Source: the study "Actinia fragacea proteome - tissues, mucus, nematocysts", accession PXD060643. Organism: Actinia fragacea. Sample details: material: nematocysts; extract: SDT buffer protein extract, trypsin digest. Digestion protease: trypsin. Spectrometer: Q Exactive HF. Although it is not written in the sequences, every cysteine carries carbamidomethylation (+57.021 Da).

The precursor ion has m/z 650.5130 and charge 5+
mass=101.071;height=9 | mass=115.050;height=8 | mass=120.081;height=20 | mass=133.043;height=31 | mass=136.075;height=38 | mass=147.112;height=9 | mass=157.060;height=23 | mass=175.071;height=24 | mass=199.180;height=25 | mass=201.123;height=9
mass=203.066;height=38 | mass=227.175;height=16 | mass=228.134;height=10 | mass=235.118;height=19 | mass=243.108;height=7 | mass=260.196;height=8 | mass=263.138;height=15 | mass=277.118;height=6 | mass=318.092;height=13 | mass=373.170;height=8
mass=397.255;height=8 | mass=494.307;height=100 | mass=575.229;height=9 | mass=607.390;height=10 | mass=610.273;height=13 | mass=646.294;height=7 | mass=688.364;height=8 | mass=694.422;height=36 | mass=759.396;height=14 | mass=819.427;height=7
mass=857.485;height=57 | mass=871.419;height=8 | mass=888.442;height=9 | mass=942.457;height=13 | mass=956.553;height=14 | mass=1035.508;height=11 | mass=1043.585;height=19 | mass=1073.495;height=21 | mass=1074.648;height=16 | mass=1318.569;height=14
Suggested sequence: SDDSGLVYHCLACLSNQGDLSVYSIPHLK
Confidence: very likely, 90%
Modifications: only the fixed ones | Elemental formula: C140H218N38O47S2 | Theoretical neutral mass: 3247.5278 Da | Precursor mass error: +0.3 ppm | Bond coverage: 13 of 28 | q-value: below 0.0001 | From protein: Lethal(2) giant larvae protein homolog 1-like isoform X1 (LOC116296285, A0A6P8I5D4) | Protein positions: 840-868 | Observed mass: 3247.529 Da | Order not shown by the fragments: S1-D2, S4-L6, V7-A12, C13-L20
Fragment matches:
147.112 → y1+
260.196 → y2+
397.255 → y3+
494.307 → y4+
607.390 → y5+
694.422 → y6+
857.485 → y7+
956.553 → y8+
1043.585 → y9+
203.066 → b2+
318.092 → b3+
575.229 → b6+
1318.569 → b12+
175.071 → a2+
201.123 → internal LS
235.118 → internal PH
243.108 → internal NQ
263.138 → internal VY
373.170 → internal DSGL
101.071 → Q immonium
133.043 → C(cam) immonium
136.075 → Y immonium